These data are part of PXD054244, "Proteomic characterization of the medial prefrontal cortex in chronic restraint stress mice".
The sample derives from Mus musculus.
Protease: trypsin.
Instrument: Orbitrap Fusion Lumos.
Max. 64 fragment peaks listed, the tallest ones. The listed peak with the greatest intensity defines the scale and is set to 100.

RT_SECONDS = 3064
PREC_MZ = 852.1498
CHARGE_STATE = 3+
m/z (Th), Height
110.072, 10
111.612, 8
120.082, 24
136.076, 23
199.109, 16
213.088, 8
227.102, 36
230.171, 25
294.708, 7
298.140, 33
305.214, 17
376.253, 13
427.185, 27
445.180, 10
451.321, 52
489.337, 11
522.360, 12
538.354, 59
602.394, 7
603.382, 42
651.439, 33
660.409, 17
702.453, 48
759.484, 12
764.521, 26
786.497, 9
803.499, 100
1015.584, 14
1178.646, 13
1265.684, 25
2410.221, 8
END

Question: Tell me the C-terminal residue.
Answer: K, lysine.

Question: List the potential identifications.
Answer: [+304.2071]-ALNVTPDYSPEAEVLLSK[+304.2071] (almost certain)

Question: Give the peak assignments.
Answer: b(5) 803.499, y(2) 538.354, y(1) 451.321, b(4) 702.453, b(3) 603.382, int. PE 227.102, y(3) 651.439, int. PEA 298.140, int. PEAE 427.185, y(4) 764.521, b(9) 1265.684, imm Y 136.076, intact tag 305.214, int. TP 199.109, b(7) 1015.584, b(8) 1178.646, b(1) 376.253, b(2) 489.337, int. PD 213.088

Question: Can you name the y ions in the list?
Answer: y1, y2, y3 and y4.